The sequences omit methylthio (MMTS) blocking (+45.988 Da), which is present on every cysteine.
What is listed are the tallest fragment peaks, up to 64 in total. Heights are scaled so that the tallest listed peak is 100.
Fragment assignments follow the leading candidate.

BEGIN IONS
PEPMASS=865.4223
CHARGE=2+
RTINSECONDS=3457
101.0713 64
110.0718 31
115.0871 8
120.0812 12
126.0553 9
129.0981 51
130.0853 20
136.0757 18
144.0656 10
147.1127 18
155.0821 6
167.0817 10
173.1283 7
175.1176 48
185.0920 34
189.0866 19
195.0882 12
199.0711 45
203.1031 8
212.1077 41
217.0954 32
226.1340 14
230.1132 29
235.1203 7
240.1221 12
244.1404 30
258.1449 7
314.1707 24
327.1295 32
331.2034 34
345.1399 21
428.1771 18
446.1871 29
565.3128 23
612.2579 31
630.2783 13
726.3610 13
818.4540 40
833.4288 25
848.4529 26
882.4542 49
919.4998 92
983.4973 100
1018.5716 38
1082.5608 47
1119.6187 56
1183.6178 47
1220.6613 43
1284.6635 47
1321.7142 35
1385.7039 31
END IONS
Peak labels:
| m/z | ion |
|---|---|
| 101.07 | imm. Q |
| 120.08 | imm. F |
| 130.09 | y1-NH3 |
| 147.11 | y1 |
| 189.09 | a2 |
| 199.07 | b2-H2O |
| 258.14 | int VTG |
| 327.13 | b3-H2O |
| 345.14 | b3 |
| 428.18 | b4-H2O |
| 446.19 | b4 |
| 630.28 | b6-H2O |
| 726.36 | y5 |
| 818.45 | y7-CH4SO |
| 833.43 | precursor-CH4SO(2+) |
| 882.45 | y7 |
| 919.50 | y8-CH4SO |
| 983.50 | y8 |
| 1018.57 | y9-CH4SO |
| 1082.56 | y9 |
| 1119.62 | y10-CH4SO |
| 1183.62 | y10 |
| 1220.66 | y11-CH4SO |
| 1284.66 | y11 |
| 1321.71 | y12-CH4SO |
| 1385.70 | y12 |
Best hit: DTQTTTVTGVEM[+15.9949]FRK [0.99]
Molecular formula: C72H120N20O27S
Calculated monoisotopic mass: 1728.8353 Da
Precursor mass error: -3.0 ppm
Backbone bonds with an ion: 8 of 14
Species: Campylobacter jejuni
Precursor neutral mass: 1728.830 Da

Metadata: Taxonomy: Campylobacter jejuni subsp. jejuni 81116. The sample: strain: 81116; genome: CP000814; material: cells; extract: periplasmic proteins (osmotic shock, TCA precipitation); medium: BHI with 5% fetal bovine serum; time: 16-18 h; setting: microaerobic, 37 °C. Proteins were cut into peptides with trypsin. The peptides were measured on Q Exactive.